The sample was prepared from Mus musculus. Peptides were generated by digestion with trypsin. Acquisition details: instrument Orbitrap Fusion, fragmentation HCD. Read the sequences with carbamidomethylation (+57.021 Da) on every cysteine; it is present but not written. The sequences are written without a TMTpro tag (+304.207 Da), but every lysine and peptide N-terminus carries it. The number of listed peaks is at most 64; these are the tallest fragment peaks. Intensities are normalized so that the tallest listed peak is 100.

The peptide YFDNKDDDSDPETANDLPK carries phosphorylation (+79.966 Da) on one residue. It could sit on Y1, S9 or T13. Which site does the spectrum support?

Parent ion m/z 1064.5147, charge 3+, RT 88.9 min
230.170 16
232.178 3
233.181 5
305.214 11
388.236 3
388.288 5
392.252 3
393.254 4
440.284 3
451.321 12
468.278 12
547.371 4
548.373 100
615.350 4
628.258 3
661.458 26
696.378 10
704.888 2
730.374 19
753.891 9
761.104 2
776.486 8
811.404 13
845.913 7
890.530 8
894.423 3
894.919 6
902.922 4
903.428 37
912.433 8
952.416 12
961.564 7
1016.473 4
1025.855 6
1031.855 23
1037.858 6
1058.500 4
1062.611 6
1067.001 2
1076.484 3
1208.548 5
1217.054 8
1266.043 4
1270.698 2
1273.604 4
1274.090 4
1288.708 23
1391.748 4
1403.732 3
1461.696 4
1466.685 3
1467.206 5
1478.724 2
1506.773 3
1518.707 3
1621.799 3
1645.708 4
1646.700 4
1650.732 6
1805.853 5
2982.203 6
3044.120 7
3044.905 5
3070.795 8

Judged by b(10)^2 at 952.416, y(7) at 1062.611 and y(9) at 1288.708, the fit is to S9 and not to T13. Supporting ion data: b(1) at 468.278, b(3) at 730.374 and b(8)^2 at 811.404. Fit: S9, not Y1. The site of modification is S9; the peptide is YFDNKDDDS(+79.97)DPETANDLPK.

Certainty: very strong, 99%
Explained peaks: 451.321 -> y(1), 548.373 -> y(2), 661.458 -> y(3), 776.486 -> y(4), 890.530 -> y(5), 961.564 -> y(6), 1062.611 -> y(7), 1288.708 -> y(9), 1403.732 -> y(10), 468.278 -> b(1), 615.350 -> b(2), 730.374 -> b(3), 1391.748 -> b(6), 696.378 -> b(6)^2, 1506.773 -> b(7), 753.891 -> b(7)^2, 1621.799 -> b(8), 811.404 -> b(8)^2, 952.416 -> b(10)^2, 1266.043 -> b(16)^2, 1270.698 -> y(9)-H2O, 845.913 -> b(9)-H3PO4^2, 1805.853 -> b(10)-H3PO4, 903.428 -> b(10)-H3PO4^2, 1016.473 -> b(12)-H3PO4^2, 1067.001 -> b(13)-H3PO4^2, 1217.054 -> b(16)-H3PO4^2, 1273.604 -> b(17)-H3PO4^2, 440.284 -> a(1), 1031.855 -> p-H3PO4^3, 628.258 -> internal-PETAND, 305.214 -> whole tag